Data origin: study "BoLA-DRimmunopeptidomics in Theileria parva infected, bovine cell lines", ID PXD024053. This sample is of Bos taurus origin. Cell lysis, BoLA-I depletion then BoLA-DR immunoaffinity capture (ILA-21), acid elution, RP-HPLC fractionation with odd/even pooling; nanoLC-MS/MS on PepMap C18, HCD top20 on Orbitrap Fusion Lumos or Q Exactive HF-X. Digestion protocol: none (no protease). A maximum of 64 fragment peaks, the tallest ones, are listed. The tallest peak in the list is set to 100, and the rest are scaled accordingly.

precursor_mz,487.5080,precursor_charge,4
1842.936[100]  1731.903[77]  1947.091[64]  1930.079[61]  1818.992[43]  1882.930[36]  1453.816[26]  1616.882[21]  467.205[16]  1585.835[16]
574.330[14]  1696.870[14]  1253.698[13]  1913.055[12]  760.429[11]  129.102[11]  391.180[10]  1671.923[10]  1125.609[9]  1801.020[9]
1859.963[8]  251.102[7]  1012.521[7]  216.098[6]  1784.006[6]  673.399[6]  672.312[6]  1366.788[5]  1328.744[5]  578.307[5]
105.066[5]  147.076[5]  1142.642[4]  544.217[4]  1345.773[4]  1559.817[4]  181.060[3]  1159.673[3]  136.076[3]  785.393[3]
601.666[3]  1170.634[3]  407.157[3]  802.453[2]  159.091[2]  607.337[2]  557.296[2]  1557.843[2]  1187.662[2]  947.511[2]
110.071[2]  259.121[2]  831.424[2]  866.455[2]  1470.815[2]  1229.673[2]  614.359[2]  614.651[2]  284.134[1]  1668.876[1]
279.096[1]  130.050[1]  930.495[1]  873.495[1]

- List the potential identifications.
  SQDYSLKIVQLKMEHAG 0.99

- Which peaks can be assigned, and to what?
  y2+: 147.076
y3+: 284.134
y5+: 544.217
y6+: 672.312
y7+: 785.393
y9+: 1012.521
y10+: 1125.609
y11+: 1253.698
y12+: 1366.788
y13+: 1453.816
y14+: 1616.882
y15+: 1731.903
y15++: 866.455
y16+: 1859.963
b2+: 216.098
y16-NH3+: 1842.936
int YS: 251.102
int DY: 279.096
int QDY: 407.157
imm. H: 110.071
imm. Y: 136.076
Likely interfering peptide: KFGERALKAWSVARLSQ (4+), giving y5+ 574.330, y6+ 673.399, y7+ 760.429, b7+ 802.453, b10+ 1187.662, y15+ 1671.923, b16+ 1801.020, y16+ 1818.992